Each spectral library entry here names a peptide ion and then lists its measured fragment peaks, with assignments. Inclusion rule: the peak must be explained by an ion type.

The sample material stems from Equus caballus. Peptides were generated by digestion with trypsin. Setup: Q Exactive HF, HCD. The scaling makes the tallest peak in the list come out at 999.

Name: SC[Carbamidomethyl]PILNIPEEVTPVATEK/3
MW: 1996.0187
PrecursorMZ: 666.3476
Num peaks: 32
171.113 91 int. VA
183.149 260 int. PI-CO
197.128 124 int. PV
199.108 192 int. TP
201.125 83 int. VT
211.145 326 int. PI
220.075 135 a2
227.102 544 int. PE
228.132 159 int. LN
248.069 456 b2
322.685 134 y6++
356.148 376 int. PEE
377.203 135 y3
430.214 84 a4
438.274 533 int. PILN
448.242 177 y4
455.218 186 int. PEEV
458.207 226 b4
551.355 361 int. PILNI
556.261 162 int. PEEVT
571.293 160 b5
591.307 193 y11-H2O++
600.312 518 y11++
644.361 999 y6
685.335 341 b6
745.409 560 y7
781.390 117 b7-NH3
798.416 263 b7
844.480 316 y8
973.528 406 y9
1102.565 283 y10
1199.607 785 y11
Conf.: almost certain, 99%

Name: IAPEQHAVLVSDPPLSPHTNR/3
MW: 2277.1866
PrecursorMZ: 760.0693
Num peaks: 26
157.133 72 a2
175.119 25 y1
185.129 33 b2
213.159 17 int. VL
227.102 20 int. PE
235.117 32 int. PH
355.163 33 int. PEQ
390.208 23 y3
395.229 28 int. PPLS
461.250 162 y8++
500.768 26 y9-H2O++
509.775 999 y9++
563.259 57 int. PEQHA
624.320 158 y5
660.331 24 y12++
662.326 85 int. PEQHAV
676.336 36 b6
711.350 120 y6
747.376 65 b7
824.434 75 y7
846.444 116 b8
921.491 290 y8
959.526 70 b9
1018.543 309 y9
1242.629 22 b12-H2O
1260.654 132 b12
Conf.: almost certain, 99%

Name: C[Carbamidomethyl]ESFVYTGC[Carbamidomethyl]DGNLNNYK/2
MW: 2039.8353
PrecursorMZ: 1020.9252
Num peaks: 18
310.177 135 y2
424.221 163 y3
521.236 54 y4-NH3
538.263 298 y4
651.347 130 y5
709.803 73 y12++
765.390 79 y6
822.406 268 y7
937.435 187 y8
1097.471 152 y9
1137.464 112 y10-NH3
1154.486 723 y10
1238.512 182 y11-NH3
1255.534 929 y11
1400.569 112 y12-H2O
1401.592 180 y12-NH3
1418.601 999 y12
1517.677 98 y13
Conf.: almost certain, 99%

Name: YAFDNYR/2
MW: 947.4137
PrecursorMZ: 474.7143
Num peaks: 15
120.081 160 imm F
136.076 999 imm Y
175.119 66 y1
207.113 410 a2
235.107 139 b2
263.104 17 int. FD
321.155 22 y2-NH3
435.200 33 y3-NH3
452.225 189 y3
549.236 18 y4-H2O
550.228 18 y4-NH3
567.251 180 y4
697.298 27 y5-NH3
714.320 566 y5
785.349 333 y6
Conf.: almost certain, 99%